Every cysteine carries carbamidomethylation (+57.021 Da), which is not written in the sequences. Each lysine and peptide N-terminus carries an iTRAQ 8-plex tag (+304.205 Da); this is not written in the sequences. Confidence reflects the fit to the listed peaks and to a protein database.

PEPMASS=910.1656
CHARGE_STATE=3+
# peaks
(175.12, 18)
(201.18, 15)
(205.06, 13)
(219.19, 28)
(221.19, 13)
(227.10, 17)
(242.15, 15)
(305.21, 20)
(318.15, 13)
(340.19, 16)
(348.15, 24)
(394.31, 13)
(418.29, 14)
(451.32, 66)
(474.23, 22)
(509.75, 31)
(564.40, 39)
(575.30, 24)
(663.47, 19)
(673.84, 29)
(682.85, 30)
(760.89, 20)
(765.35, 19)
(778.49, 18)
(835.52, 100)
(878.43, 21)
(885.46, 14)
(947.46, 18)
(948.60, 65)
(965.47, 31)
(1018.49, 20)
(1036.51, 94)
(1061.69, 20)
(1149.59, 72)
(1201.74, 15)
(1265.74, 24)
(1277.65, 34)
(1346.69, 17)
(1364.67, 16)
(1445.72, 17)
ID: TEDDLSALQSVGM(+15.99)IIGDVLK
ID confidence: 99%
Could also be: none found
Mods: oxidation on M13 | Precursor error: -2.8 ppm | Matched intensity: 71% | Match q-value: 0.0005 | Organism: Phaeodactylum tricornutum
Ion assignments:
int(GM(+15.99)): 205.06
int(LQ): 242.15
cleaved tag: 305.21
int(GM(+15.99)I): 318.15
y1: 451.32
y2: 564.40
y3: 663.47
b4: 765.35
y4: 778.49
y5: 835.52
b5: 878.43
b6-H2O: 947.46
y6: 948.60
b6: 965.47
b7-H2O: 1018.49
b7: 1036.51
y7: 1061.69
b8: 1149.59
y9-CH4SO: 1201.74
y9: 1265.74
b9: 1277.65
b10-H2O: 1346.69
b10: 1364.67
b11-H2O: 1445.72

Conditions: Species of origin: Phaeodactylum tricornutum. Experimental condition: material: cells. The proteins were cleaved with trypsin. Data acquired on LTQ Orbitrap Velos.